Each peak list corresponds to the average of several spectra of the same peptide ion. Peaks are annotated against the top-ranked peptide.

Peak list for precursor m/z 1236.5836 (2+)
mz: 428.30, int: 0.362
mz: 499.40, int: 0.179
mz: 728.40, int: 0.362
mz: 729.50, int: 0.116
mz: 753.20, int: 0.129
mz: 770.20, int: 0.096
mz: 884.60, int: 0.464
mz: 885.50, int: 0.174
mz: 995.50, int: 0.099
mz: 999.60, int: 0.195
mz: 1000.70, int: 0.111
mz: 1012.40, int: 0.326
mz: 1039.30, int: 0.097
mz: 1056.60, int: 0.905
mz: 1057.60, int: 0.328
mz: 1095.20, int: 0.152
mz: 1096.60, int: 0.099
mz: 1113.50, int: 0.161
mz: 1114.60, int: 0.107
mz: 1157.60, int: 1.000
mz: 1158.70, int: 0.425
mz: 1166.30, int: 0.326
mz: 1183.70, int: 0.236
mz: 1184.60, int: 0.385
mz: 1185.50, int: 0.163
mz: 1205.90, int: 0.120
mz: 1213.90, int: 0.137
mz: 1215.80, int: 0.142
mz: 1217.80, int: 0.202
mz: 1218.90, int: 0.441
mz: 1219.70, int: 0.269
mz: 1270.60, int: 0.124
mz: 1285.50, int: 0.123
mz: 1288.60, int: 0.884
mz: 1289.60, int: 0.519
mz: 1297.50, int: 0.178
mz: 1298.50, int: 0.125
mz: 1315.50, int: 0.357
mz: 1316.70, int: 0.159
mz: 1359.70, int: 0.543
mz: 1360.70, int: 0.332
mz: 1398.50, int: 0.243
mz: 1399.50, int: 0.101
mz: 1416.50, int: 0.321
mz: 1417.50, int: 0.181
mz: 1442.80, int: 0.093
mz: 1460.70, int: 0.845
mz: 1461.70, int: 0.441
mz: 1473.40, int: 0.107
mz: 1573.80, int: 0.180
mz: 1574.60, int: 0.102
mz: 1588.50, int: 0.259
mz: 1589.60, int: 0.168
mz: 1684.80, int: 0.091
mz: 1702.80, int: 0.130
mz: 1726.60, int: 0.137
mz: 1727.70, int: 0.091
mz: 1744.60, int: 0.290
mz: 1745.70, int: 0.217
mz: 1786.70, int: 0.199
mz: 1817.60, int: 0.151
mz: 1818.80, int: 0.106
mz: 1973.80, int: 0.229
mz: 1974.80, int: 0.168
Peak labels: 428.30 = y4; 499.40 = y5 +A; 728.40 = y7 +ND; 884.60 = y9 +GV; 999.60 = y10 +D; 1056.60 = y11 +G; 1157.60 = y12 +T; 1288.60 = y13 +M; 1359.70 = y14 +A; 1460.70 = y15 +T; 1573.80 = y16 +I; 1702.80 = y17 +E; 770.20 = b6; 1012.40 = b8 +EI; 1113.50 = b9 +T; 1184.60 = b10 +A; 1315.50 = b11 +M; 1416.50 = b12 +T; 1588.50 = b14 +GD; 1744.60 = b16 +GV; 1973.80 = b18 +ND; 1270.60 = y13-H2O; 1684.80 = y17-H2O; 753.20 = b6-NH3; 995.50 = b8-NH3; 1096.60 = b9-NH3; 1297.50 = b11-H2O; 1398.50 = b12-H2O; 729.50 = y7 iso1; 885.50 = y9 iso1; 1000.70 = y10 iso1; 1057.60 = y11 iso1; 1114.60 = b9 iso1; 1158.70 = y12 iso1; 1185.50 = b10 iso1; 1289.60 = y13 iso1; 1298.50 = b11-H2O iso1; 1316.70 = b11 iso1; 1360.70 = y14 iso1; 1399.50 = b12-H2O iso1; 1417.50 = b12 iso1; 1461.70 = y15 iso1; 1589.60 = b14 iso1; 1745.70 = b16 iso1; 1974.80 = b18 iso1
Peptide call: YLQSYDEITAMTGDGVNDAPALK
Posterior probability: 99%
Lower-ranked matches: none found
PTMs: none
Share of listed intensity explained: 80%

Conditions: The biological source of the sample is Rattus norvegicus. Fragmented using CID. MS2 resolution: low (0.5 m/z tolerance).